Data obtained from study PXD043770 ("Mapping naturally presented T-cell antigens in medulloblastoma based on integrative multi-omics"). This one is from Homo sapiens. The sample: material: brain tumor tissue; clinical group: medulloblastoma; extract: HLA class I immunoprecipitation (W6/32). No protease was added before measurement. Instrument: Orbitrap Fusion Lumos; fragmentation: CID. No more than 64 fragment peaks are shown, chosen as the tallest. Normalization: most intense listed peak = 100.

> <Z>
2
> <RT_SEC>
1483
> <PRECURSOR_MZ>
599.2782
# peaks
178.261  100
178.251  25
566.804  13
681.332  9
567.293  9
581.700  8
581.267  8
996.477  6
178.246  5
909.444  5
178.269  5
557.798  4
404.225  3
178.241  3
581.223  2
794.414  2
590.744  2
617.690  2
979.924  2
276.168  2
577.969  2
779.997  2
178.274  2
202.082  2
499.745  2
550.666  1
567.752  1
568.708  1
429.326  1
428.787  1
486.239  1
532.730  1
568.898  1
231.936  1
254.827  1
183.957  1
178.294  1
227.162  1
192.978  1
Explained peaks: y2 +TR 276.168, y3 +Q 404.225, y4 +Y 567.293, y5 +N 681.332, y6 +I 794.414, y7 +D 909.444, y8 +S 996.477, b2 +NS 202.082
Call: NSSDINYQTR - 0.99
Modifications: none
Formula: C48H76N16O20
Calculated mass: 1196.5422 Da
Precursor error: -0.3 ppm
Bonds covered: 7 of 9
Protein match: Tyrosine-protein phosphatase non-receptor type 12 (PTPN12, Q05209)
Species: Homo sapiens
Measured neutral mass: 1196.542 Da